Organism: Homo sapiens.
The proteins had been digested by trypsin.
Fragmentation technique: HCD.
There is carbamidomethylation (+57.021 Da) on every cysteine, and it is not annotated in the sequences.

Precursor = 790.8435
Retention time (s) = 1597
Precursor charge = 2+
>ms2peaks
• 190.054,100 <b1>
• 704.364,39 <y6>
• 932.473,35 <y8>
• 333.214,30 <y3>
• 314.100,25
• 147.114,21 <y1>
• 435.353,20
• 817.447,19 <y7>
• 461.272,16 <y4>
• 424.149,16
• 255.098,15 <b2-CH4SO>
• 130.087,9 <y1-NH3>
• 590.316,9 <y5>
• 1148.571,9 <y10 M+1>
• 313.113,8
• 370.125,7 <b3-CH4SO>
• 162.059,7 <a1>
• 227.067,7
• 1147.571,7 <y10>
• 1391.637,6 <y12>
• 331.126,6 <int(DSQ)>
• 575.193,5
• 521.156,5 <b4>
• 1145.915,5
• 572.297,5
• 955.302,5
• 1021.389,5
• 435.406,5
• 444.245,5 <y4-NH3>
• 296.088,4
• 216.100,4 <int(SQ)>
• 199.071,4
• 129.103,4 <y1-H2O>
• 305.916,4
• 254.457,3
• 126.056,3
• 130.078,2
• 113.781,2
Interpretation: (ac)-M(ox)EDSQDLNEQSVK
P(correct): 99%
Bond coverage: 10 of 12
From protein: Protein phosphatase EYA4 (EYA4, O95677)
Location: 1-13
Order not fixed by the main ion series: E2-D3, S11-V12